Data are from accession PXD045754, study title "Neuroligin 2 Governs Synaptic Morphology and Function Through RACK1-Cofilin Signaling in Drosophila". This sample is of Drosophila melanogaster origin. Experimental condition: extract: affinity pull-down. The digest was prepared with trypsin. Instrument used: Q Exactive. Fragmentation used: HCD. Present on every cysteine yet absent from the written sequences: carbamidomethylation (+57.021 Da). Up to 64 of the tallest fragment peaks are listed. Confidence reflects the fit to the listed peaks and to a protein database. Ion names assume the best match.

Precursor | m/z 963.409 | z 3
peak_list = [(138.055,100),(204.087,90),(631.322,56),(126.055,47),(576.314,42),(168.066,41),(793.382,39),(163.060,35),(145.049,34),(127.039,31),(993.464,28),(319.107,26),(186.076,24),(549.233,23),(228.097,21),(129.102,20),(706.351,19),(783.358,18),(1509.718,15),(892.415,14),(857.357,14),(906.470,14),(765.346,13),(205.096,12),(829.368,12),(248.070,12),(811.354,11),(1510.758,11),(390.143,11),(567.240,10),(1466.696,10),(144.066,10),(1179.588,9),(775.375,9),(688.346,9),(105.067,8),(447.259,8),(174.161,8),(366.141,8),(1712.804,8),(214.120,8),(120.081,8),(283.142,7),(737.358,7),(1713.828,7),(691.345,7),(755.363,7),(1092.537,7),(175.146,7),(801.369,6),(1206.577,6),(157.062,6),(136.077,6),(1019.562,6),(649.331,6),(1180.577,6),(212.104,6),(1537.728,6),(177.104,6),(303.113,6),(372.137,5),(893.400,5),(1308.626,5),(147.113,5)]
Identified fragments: [(147.113, "y1"), (576.314, "y5"), (691.345, "y6"), (892.415, "y8"), (993.464, "y9"), (1092.537, "y10"), (1206.577, "y11"), (205.096, "b2"), (129.102, "y1-H2O"), (177.104, "a2"), (138.055, "HexNAc fragment"), (144.066, "HexNAc fragment"), (168.066, "HexNAc-2H2O"), (186.076, "HexNAc-H2O"), (204.087, "HexNAc"), (366.141, "HexHexNAc"), (755.363, "Y0++"), (1509.718, "Y0"), (1712.804, "Y1"), (212.104, "internal-PN"), (214.120, "internal-VN"), (283.142, "internal-PNA"), (120.081, "imm(F)")]
Putative peptide: GFVN(+1378.48)VTSNDPNAFK
ID confidence: fairly high
Mods: an N-glycan of composition HexNAc2Hex6 on N4; Formula: C119H186N20O62; Share of listed intensity explained: 44%; Protein match: 26-29kD-proteinase (CtsK1, Q9V3U6); Neutral mass: 2887.205 Da; Order not fixed by the main ion series: G1-F2, S7-N8, P10-F13